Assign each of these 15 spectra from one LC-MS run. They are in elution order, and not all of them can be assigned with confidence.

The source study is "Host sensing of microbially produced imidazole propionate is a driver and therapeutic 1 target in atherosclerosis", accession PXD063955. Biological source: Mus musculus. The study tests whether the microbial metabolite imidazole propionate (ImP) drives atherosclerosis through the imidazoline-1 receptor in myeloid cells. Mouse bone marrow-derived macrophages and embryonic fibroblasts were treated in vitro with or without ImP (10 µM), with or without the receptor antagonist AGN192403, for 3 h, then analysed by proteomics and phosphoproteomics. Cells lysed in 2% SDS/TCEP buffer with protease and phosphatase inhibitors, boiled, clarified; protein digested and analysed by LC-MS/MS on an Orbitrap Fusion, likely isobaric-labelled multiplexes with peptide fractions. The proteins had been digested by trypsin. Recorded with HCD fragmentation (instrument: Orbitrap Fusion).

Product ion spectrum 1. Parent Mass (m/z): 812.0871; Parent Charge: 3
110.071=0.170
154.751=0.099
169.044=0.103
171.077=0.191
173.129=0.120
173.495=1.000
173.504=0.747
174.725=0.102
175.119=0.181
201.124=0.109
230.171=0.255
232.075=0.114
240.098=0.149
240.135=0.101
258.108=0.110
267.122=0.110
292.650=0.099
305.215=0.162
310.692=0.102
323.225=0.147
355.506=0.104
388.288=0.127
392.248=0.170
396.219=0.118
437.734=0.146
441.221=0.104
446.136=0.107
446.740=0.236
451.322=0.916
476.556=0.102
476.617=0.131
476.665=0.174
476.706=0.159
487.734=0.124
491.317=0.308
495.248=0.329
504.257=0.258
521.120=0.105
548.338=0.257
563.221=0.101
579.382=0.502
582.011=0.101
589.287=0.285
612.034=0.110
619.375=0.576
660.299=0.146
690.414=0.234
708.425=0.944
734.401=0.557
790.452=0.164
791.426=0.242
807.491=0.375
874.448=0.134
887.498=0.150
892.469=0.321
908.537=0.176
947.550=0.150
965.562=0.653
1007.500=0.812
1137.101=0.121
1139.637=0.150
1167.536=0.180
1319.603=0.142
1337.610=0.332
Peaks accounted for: y3 at 708.425; y1 at 451.322; b8 at 1007.500; y6 at 965.562; b4 at 619.375; b5 at 734.401; y2 at 579.382; y4 at 807.491; b11-H2O at 1337.610; b7 at 892.469; b2 at 491.317; b3 at 548.338; b6 at 791.426; y3-H2O at 690.414; b9 at 1167.536; y5 at 908.537; b1 at 392.248; tag ion at 305.215; y6-H2O at 947.550; int(EQ-H2O) at 240.098; int(SI-CO) at 173.129; int(EQ) at 258.108; int(SI) at 201.124
Putative peptide: [TMTpro]-SVGADGTDC[Carbamidomethyl]TSIGTVEQK[TMTpro] with an M+1 precursor, 0.99
Modified residues: a TMTpro tag on the N-terminus, carbamidomethylation on C9 and a TMTpro tag on K18 | Order not shown by the fragments: T10-I12

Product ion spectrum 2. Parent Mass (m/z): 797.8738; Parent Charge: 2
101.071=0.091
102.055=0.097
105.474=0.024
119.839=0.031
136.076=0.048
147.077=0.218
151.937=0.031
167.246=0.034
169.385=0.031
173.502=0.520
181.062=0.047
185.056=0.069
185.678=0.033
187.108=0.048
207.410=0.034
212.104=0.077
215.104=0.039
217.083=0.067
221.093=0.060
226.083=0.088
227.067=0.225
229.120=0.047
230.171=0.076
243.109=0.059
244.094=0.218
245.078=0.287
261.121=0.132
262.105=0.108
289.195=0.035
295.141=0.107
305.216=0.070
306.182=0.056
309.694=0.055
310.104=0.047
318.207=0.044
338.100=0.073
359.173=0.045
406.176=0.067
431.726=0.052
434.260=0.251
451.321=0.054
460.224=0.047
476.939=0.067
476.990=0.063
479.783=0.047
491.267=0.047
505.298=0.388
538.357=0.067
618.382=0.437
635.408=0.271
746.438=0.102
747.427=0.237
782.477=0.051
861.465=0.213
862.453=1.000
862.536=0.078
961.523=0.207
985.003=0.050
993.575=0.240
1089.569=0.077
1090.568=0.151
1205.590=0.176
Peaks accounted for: b5 at 862.453; b3 at 618.382; b2 at 505.298; int(Q[Deamidated]D) at 245.078; b1 at 434.260; b4 at 747.427; y1 at 147.077; y2-NH3 at 244.094; b6 at 961.523; b8 at 1205.590; b7 at 1090.568; y2 at 261.121; Imm-E at 102.055; Imm-Q at 101.071; tag ion at 305.216; int(Q[Deamidated]D-CO) at 217.083; y2-H2O at 243.109; int(DV-CO) at 187.108; int(VE) at 229.120; int(DV) at 215.104
Putative peptide: [TMTpro]-EALQ[Deamidated]DVEDENQ, 0.99
Modified residues: a TMTpro tag on the N-terminus and deamidation on Q4 | Error: -0.0 ppm | Order not shown by the fragments: none

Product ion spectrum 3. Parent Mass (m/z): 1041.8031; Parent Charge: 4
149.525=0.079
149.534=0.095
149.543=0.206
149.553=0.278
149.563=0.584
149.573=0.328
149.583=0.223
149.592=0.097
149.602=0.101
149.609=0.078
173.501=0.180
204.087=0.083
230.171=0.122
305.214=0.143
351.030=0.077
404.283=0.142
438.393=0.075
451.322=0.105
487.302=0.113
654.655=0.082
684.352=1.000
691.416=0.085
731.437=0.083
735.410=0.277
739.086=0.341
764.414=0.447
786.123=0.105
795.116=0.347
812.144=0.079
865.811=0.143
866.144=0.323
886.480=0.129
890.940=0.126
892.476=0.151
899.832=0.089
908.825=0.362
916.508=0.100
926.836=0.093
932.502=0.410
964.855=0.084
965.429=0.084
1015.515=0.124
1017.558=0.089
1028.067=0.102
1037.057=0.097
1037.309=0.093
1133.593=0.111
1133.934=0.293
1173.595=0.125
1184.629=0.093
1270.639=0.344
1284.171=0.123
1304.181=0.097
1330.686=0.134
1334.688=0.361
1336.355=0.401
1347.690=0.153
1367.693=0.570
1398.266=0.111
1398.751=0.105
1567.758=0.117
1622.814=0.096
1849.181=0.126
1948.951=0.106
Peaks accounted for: y13^2 at 684.352; y13 at 1367.693; b5 at 764.414; b19^3 at 932.502; b18^3 at 908.825; b15^3 at 795.116; y12 at 1270.639; b13^3 at 739.086; b17^3 13C at 866.144; y27^3 13C at 1133.934; b9^2 at 735.410; b17^3 at 865.811; tag ion at 305.214; b1 at 404.283; y8 at 886.480; y11 at 1173.595; y9 at 1015.515; y4 at 487.302; y27^3 at 1133.593; b19^2 at 1398.266; b20^3 at 964.855
Putative peptide: [TMTpro]-VSGTN[Deamidated]GSEK[TMTpro]PSEK[TMTpro]PAPDEAPPSAEAQAEQLAR with an M+2 precursor, 0.90
Modified residues: a TMTpro tag on the N-terminus, deamidation on N5, a TMTpro tag on K9 and a TMTpro tag on K13 | Order not shown by the fragments: S2-N5, G6-K9, P10-K13, P14-A15, P16-D17, S22-A23, A25-E28, Q29-R32

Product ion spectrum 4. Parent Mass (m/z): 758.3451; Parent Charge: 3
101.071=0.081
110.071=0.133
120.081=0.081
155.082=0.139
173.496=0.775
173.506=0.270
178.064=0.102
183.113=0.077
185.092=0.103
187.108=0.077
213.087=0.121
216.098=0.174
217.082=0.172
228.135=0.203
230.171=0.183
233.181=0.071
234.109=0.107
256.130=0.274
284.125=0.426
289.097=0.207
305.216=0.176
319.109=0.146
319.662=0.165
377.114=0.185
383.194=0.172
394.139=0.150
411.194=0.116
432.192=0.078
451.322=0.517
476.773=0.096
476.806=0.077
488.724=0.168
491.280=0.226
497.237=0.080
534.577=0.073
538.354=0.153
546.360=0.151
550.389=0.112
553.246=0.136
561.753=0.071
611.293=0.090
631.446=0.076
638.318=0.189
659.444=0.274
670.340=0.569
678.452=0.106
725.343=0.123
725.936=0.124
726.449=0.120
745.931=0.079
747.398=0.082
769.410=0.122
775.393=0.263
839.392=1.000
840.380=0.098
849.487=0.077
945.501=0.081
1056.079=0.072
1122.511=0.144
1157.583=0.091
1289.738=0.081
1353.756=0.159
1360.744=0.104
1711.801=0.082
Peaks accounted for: b5 at 839.392; int(PGE) at 284.125; b5-CH4SO at 775.393; b2 at 491.280; b3 at 638.318; y3-NH3 at 377.114; tag ion at 305.216; y2-H2O at 216.098; y2-NH3 at 217.082; int(PGEV) at 383.194; y3 at 394.139; int(C[Carbamidomethyl]SA) at 319.109; b8 at 1122.511; b4 at 725.343; y2 at 234.109; b9-CH4SO at 1157.583; Imm-Q at 101.071; int(C[Carbamidomethyl]SAL) at 432.192
Putative peptide: [TMTpro]-GEM[Oxidation]SNPGEVC[Carbamidomethyl]SALNLC[Carbamidomethyl]QS, 0.90
Modified residues: a TMTpro tag on the N-terminus, oxidation on M3, carbamidomethylation on C10 and carbamidomethylation on C16 | Error: +1.8 ppm | Order not shown by the fragments: G1-E2, P6-E8, V9-L15, Q17-S18

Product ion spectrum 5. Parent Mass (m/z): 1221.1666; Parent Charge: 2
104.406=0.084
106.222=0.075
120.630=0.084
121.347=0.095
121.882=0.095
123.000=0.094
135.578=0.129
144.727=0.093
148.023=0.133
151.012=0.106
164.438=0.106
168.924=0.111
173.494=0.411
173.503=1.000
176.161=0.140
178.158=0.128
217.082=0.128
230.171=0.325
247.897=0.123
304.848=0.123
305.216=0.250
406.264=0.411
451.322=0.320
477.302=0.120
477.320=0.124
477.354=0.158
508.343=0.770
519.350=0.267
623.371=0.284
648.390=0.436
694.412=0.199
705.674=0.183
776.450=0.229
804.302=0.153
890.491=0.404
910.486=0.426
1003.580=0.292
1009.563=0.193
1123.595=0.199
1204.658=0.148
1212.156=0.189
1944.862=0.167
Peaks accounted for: y2 at 508.343; b3 at 648.390; y6 at 910.486; b1 at 406.264; b5 at 890.491; y1 at 451.322; b6 at 1003.580; y3 at 623.371; b2 at 519.350; tag ion at 305.216; b4 at 776.450; y4 at 694.412; y8 at 1123.595; y7 at 1009.563; prec-NH3^2 at 1212.156; b8 at 1204.658; int(SE) at 217.082
Putative peptide: [TMTpro]-TIEQNLSNINVSEADGK[TMTpro] with an M+1 precursor, 0.99
Modified residues: a TMTpro tag on the N-terminus and a TMTpro tag on K17 | Order not shown by the fragments: S7-N8, S12-E13

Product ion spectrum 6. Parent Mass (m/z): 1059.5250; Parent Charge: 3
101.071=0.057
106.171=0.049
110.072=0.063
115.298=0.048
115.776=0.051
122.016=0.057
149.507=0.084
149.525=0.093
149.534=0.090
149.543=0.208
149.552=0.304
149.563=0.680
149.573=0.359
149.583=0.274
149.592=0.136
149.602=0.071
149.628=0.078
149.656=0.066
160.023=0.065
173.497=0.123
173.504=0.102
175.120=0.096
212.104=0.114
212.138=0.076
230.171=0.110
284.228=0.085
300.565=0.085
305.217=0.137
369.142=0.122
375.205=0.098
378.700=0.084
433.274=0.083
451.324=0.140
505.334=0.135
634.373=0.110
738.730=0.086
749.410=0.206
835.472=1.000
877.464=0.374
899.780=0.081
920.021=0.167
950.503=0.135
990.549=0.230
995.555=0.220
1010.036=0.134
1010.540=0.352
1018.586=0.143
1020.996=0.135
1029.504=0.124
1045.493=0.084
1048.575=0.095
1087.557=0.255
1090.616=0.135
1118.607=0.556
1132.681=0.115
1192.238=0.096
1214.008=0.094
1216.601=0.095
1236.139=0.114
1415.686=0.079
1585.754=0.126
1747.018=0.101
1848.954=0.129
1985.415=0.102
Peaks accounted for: y7 at 835.472; b7 at 1118.607; b5 at 877.464; y9 at 1087.557; b6 at 990.549; b4 at 749.410; tag ion at 305.217; y8 at 950.503; a7 at 1090.616; b2 at 505.334; y20-NH3^2 at 1020.996; y20^2 at 1029.504; b3 at 634.373; y1 at 175.120; y10 at 1216.601; Imm-H at 110.072; Imm-Q at 101.071
Putative peptide: [TMTpro]-SIEDQLQPNSASGSGALEHDPSSIYLR with an M+1 precursor, 0.80; alternatively [TMTpro]-SIEDQLQPN[Deamidated]SASGSGALEHDPSSIYLR, 0.10
A deamidated peptide is hard to tell from a heavier isotope of the unmodified one.

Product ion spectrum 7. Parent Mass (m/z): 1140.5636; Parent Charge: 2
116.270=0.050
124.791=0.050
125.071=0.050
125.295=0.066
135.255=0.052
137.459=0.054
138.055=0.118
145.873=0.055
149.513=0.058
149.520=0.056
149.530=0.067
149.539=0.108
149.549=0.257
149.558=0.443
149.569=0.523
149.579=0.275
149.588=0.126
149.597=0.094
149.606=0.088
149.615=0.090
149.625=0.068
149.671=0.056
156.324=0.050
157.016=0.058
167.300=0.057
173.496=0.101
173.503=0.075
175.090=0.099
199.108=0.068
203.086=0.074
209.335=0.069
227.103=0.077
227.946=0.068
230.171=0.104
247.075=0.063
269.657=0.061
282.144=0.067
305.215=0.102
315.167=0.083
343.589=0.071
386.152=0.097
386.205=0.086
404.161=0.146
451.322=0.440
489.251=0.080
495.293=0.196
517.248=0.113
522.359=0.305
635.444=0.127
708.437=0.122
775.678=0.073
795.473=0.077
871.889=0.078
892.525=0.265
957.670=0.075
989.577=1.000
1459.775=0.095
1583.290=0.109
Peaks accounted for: y6 at 989.577; y1 at 451.322; y2 at 522.359; y5 at 892.525; b4 at 404.161; y3 at 708.437; b5 at 517.248; tag ion at 305.215; a2 at 175.090; b4-H2O at 386.152; int(ASNI) at 386.205; int(SNI) at 315.167; a5 at 489.251; y4 at 795.473; b2 at 203.086; int(PPS) at 282.144
Putative peptide: MASNIFGTPEENPPSWAK[TMTpro], 0.99
Modified residues: a TMTpro tag on K18 | Error: -4.0 ppm | Order not shown by the fragments: M1-A2, S3-N4, F6-N12

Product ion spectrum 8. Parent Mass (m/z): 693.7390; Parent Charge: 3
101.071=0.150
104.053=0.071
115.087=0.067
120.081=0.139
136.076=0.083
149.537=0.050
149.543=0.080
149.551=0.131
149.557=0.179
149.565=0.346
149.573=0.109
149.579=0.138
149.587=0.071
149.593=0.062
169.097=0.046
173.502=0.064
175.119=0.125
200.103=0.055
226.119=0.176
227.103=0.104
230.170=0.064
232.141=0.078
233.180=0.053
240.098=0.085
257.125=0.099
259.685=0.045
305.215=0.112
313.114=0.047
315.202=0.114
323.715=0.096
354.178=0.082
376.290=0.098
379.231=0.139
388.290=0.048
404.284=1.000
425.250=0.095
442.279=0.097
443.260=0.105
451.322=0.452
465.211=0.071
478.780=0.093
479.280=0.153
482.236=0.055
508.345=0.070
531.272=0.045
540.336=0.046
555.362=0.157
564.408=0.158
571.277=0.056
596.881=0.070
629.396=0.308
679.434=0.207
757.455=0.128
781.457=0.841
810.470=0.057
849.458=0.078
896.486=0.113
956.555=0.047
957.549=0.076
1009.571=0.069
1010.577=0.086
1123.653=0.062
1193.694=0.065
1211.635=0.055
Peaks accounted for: b1 at 404.284; y7 at 781.457; b3 at 629.396; y5 at 555.362; Imm-Q at 101.071; b4 at 757.455; y1 at 175.119; y8 at 896.486; tag ion at 305.215; a1 at 376.290; y4 at 442.279; y4-NH3 at 425.250; y9 13C at 1010.577; int(PQQ) at 354.178; y9 at 1009.571; y11 at 1193.694; int(PQQQ) at 482.236; b6 at 956.555
Putative peptide: [TMTpro]-VPQQQAILDPELPAVR with an M+1 precursor, 0.99
Modified residues: a TMTpro tag on the N-terminus | Order not shown by the fragments: P2-Q3, P10-E11, P13-V15

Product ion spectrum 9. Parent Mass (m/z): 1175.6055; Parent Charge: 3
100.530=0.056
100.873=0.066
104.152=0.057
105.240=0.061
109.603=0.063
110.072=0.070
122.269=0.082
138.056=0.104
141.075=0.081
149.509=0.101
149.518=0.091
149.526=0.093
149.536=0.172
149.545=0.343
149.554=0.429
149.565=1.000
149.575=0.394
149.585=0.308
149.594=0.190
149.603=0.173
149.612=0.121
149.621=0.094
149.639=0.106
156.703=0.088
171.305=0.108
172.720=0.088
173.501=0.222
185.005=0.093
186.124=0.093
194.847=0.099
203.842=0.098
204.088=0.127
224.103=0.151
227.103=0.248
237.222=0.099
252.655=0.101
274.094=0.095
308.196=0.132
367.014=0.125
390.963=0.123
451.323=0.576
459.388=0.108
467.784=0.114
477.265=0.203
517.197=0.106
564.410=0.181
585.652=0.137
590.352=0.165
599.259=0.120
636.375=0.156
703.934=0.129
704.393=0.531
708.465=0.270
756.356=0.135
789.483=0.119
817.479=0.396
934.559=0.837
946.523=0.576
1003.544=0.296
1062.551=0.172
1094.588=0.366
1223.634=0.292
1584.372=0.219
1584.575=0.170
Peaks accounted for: y6 at 934.559; y1 at 451.323; b6 at 946.523; b4 at 704.393; b5 at 817.479; y7 at 1094.588; b7 at 1003.544; y8 at 1223.634; y4 at 708.465; b2 at 477.265; y2 at 564.410; b3 at 590.352; a5 at 789.483; y6^2 at 467.784
Putative peptide: [TMTpro]-GDINIEGPSM[Oxidation]NIEGPELNVEC[Carbamidomethyl]PEGSLK[TMTpro] with an M+2 precursor, 0.75; alternatively [TMTpro]-GDINIEGPSM[Oxidation]N[Deamidated]IEGPELNVEC[Carbamidomethyl]PEGSLK[TMTpro] with an M+1 precursor, 0.05
A deamidated peptide is hard to tell from a heavier isotope of the unmodified one.

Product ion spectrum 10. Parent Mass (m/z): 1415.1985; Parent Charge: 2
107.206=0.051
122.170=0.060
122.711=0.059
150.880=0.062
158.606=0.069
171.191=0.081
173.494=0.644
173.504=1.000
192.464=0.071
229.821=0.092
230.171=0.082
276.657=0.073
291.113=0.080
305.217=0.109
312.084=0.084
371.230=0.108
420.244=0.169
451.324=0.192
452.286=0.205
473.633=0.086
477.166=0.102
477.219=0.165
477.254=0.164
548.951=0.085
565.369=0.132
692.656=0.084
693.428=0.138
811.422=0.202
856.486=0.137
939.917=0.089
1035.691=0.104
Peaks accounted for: b4 at 811.422; y1 at 451.324; b1 at 420.244; y3 at 693.428; y4 at 856.486; y2 at 565.369; tag ion at 305.217
Putative peptide: [TMTpro]-DYLDFLDDEEDQGIYQNK[TMTpro] with an M+1 precursor, 0.90
Modified residues: a TMTpro tag on the N-terminus and a TMTpro tag on K18 | Order not shown by the fragments: Y2-D4, F5-I14

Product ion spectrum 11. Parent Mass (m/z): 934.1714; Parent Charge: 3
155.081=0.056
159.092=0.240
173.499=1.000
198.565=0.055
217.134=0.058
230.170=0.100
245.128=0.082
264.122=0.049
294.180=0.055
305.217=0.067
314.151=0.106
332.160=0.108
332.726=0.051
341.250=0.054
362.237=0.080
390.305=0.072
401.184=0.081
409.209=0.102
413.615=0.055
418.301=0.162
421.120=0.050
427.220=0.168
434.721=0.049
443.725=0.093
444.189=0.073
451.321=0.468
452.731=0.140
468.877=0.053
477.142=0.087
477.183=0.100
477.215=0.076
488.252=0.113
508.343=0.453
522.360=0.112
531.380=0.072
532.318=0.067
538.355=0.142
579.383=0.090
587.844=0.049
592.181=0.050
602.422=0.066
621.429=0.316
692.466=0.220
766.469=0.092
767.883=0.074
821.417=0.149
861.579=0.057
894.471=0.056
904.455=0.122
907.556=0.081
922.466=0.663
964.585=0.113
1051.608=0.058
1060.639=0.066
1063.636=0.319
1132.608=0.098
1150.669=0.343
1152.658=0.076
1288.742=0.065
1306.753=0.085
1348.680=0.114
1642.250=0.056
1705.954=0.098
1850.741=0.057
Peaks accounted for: b6 at 922.466; y1 at 451.321; y2 at 508.343; y3 at 621.429; Imm-W at 159.092; y4 at 692.466; int(PLTD) at 427.220; b5 at 821.417; b6-H2O at 904.455; b10 at 1348.680; y7 at 964.585; int(WITS) at 488.252; b8 at 1132.608; y6 at 907.556; b1 at 362.237; y9 at 1152.658; tag ion at 305.217; y8 at 1051.608; a6 at 894.471
Putative peptide: [TMTpro]-GPC[Carbamidomethyl]TTTPLTDWITSGSQALGK[TMTpro] with an M+1 precursor, 0.99
Modified residues: a TMTpro tag on the N-terminus, carbamidomethylation on C3 and a TMTpro tag on K21 | Order not shown by the fragments: P2-T5, P7-L8, T9-D10, W11-I12, S16-Q17

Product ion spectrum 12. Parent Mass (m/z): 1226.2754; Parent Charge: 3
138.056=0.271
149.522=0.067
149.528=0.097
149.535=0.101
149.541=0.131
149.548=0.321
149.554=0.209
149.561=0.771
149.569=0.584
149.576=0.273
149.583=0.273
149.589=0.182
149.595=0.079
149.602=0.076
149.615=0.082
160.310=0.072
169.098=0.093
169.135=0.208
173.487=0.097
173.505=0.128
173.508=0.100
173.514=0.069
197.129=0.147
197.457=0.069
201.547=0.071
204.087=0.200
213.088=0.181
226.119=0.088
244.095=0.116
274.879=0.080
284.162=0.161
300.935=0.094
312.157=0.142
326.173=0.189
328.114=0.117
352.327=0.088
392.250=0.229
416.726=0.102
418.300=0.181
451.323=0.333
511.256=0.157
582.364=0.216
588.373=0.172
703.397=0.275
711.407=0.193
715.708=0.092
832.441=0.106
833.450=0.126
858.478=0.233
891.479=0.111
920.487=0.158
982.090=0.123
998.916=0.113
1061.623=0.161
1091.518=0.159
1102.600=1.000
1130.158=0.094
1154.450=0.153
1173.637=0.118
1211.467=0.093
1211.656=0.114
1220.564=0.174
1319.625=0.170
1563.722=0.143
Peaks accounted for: y6 at 1102.600; y1 at 451.323; b4 at 703.397; y4 at 858.478; b1 at 392.250; y2 at 582.364; y3 at 711.407; int(PVE) at 326.173; b9 at 1220.564; b3 at 588.373; b10 at 1319.625; b8 at 1091.518; int(PVENA) at 511.256; int(PVD) at 312.157; b5 13C at 833.450; y7 at 1173.637; b5 at 832.441
Putative peptide: [TMTpro]-SPVDESGDEVQDP[Oxidation]DVPVENATAPFFEMK[TMTpro] with an M+3 precursor, 0.45; alternatively [TMTpro]-SPVDESGDEVQDPDVP[Oxidation]VENATAPFFEMK[TMTpro] with an M+3 precursor, 0.45
Same sequence; the site is what is uncertain.

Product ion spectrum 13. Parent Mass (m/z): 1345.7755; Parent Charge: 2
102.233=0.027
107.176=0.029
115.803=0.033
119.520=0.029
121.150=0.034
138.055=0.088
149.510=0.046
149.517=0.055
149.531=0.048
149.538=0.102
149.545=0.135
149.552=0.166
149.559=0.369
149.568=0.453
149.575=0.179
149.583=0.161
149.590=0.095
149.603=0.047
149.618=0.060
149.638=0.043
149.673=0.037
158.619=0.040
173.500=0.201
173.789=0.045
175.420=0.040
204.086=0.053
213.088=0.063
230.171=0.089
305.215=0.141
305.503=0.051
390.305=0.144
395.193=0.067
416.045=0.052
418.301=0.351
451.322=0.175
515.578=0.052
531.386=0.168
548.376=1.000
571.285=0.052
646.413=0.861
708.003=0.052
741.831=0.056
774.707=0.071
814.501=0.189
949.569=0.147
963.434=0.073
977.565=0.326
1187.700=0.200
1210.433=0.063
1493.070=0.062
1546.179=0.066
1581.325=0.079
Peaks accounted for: y2 at 548.376; b3 at 646.413; b1 at 418.301; b6 at 977.565; y8 at 1187.700; b5 at 814.501; y1 at 451.322; b2 at 531.386; a6 at 949.569; a1 at 390.305; tag ion at 305.215; int(DP) at 213.088
Putative peptide: [TMTpro]-ILDPAYPDVTLPLNSEVPK[TMTpro] with an M+1 precursor, 0.90
Modified residues: a TMTpro tag on the N-terminus and a TMTpro tag on K19 | Order not shown by the fragments: P4-A5, P7-L11, P12-V17

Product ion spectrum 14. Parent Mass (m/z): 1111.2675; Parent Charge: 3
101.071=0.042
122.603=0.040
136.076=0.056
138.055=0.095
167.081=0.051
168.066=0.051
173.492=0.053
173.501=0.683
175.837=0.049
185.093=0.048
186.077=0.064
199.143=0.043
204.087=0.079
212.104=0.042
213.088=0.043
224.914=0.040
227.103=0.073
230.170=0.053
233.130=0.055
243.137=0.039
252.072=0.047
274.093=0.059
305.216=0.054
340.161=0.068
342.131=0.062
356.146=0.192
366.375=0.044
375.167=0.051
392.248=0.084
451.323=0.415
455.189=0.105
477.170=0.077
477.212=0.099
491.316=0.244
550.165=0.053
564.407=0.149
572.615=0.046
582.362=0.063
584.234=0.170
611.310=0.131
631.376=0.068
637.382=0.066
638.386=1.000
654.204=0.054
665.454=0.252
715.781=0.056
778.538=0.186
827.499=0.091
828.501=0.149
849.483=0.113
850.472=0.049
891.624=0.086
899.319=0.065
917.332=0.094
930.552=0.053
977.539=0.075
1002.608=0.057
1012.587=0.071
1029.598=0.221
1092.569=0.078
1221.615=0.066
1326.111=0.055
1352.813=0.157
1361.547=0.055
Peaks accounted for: b3 at 638.386; y1 at 451.323; y3 at 665.454; b2 at 491.316; y4 at 778.538; int(PNQDE) at 584.234; y9 at 1352.813; y2 at 564.407; b5 at 849.483; int(PNQD) at 455.189; y5 at 891.624; b1 at 392.248; b7 at 1092.569; b6 at 977.539; int(PNQ) at 340.161; b8 at 1221.615; Imm-Y at 136.076; tag ion at 305.216; int(PYN) at 375.167; int(VV) at 199.143; int(PN) at 212.104; Imm-Q at 101.071
Putative peptide: [TMTpro]-SVFPNQDEMSDVVVQPYNSLLTLK[TMTpro], 0.99
Modified residues: a TMTpro tag on the N-terminus and a TMTpro tag on K24 | Error: +4.2 ppm | Order not shown by the fragments: P4-N5, M9-Q15, P16-S19

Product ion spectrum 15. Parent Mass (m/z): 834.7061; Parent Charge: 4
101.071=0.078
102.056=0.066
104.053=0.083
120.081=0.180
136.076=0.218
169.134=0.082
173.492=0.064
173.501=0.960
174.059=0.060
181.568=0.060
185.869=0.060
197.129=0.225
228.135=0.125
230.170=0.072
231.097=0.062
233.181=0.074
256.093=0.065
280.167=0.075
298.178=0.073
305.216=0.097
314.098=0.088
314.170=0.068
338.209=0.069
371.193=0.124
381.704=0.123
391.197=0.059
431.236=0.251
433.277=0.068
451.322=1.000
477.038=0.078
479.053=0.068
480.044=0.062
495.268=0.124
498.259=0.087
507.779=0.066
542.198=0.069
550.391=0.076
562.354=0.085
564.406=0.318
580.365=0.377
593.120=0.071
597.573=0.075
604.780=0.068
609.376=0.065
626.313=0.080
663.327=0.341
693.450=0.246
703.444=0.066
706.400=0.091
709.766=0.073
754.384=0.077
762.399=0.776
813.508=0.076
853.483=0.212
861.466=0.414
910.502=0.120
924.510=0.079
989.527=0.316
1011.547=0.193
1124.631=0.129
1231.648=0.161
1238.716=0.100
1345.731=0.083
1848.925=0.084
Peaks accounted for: y1 at 451.322; b4 at 762.399; b5 at 861.466; y2 at 580.365; b3 at 663.327; b6 at 989.527; y3 at 693.450; int(PV) at 197.129; y4 at 853.483; y6 at 1011.547; b8 at 1231.648; y7 at 1124.631; int(VQ) at 228.135; int(QLE) at 371.193; tag ion at 305.216; int(PVTEA) at 498.259; y2-H2O at 562.354; int(PV-CO) at 169.134; int(PVTEAQ) at 626.313; y5 at 924.510; Imm-Q at 101.071; int(PVT-H2O) at 280.167; int(PVT) at 298.178; int(DVV) at 314.170; b1 at 433.277; Imm-E at 102.056; int(TE) at 231.097
Putative peptide: [TMTpro]-QDDVVQLELPVTEAQQLLSAC[Carbamidomethyl]IEK[TMTpro] with an M+1 precursor, 0.80; alternatively [TMTpro]-QDDVVQLELPVTEAQ[Deamidated]QLLSAC[Carbamidomethyl]IEK[TMTpro], 0.10; alternatively [TMTpro]-QDDVVQLELPVTEAQQ[Deamidated]LLSAC[Carbamidomethyl]IEK[TMTpro], 0.10
A deamidated peptide is hard to tell from a heavier isotope of the unmodified one.